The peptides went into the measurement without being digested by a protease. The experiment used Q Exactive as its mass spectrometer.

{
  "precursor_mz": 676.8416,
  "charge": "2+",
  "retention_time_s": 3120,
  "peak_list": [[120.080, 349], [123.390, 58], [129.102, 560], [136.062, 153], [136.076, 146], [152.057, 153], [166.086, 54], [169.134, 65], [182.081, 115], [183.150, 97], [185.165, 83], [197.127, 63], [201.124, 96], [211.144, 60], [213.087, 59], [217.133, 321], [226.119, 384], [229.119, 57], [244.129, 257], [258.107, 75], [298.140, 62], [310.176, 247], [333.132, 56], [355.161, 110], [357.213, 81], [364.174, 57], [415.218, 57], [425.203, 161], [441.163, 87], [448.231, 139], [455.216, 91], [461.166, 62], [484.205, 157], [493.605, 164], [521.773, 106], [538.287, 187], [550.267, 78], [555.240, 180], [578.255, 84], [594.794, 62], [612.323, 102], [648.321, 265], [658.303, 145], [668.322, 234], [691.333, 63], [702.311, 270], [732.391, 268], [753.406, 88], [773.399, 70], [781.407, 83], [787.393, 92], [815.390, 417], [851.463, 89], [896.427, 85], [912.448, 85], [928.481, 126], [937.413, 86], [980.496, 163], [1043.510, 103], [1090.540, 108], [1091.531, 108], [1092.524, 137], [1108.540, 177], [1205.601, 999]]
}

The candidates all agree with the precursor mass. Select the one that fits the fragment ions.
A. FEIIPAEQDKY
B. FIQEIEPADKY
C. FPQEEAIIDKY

The answer is C, FPQEEAIIDKY. Counting the matched b and y ions gives 6 for A, 7 for B and 12 for C.

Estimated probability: 0.99
Fragment annotation: Imm-F = 120.080, Imm-Y = 136.076, y1 = 182.081, int(ID-28) = 201.124, a2 = 217.133, int(PQ) = 226.119, int(ID) = 229.119, int(DK) = 244.129, int(QE) = 258.107, y2 = 310.176, int(PQE) = 355.161, int(IDK) = 357.213, y3 = 425.203, int(PQEE) = 484.205, y4 = 538.287, int(PQEEA) = 555.240, y10-17^2+ = 594.794, p-17^2+ = 668.322, b6 = 702.311, b7 = 815.390, y7 = 851.463, b8 = 928.481, y8 = 980.496, b9 = 1043.510, y9-18 = 1090.540, y9-17 = 1091.531, y9 = 1108.540, y10 = 1205.601